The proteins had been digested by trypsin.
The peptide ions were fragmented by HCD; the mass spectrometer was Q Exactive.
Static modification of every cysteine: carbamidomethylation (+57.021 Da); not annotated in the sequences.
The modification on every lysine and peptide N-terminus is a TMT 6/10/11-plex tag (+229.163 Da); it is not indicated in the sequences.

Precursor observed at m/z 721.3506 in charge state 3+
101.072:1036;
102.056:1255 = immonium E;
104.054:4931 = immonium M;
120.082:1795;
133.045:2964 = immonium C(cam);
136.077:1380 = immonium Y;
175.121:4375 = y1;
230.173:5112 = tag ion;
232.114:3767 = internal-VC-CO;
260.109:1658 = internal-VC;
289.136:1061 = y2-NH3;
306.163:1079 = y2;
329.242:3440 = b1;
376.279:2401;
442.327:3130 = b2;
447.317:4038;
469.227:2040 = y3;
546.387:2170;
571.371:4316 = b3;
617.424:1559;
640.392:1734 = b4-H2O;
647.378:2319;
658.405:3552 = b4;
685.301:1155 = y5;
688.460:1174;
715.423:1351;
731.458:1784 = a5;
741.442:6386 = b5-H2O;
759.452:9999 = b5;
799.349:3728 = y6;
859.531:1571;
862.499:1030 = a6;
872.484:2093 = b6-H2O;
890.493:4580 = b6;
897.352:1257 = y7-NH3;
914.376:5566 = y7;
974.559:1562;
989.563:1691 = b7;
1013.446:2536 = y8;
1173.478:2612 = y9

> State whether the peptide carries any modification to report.
No.

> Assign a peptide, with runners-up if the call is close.
1) VLESTMVCVDNSEYMR (confidence 99%)

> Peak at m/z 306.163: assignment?
m/z: 306.163 | Ion: y2 | Description: the last 2 residues (MR), charge 1+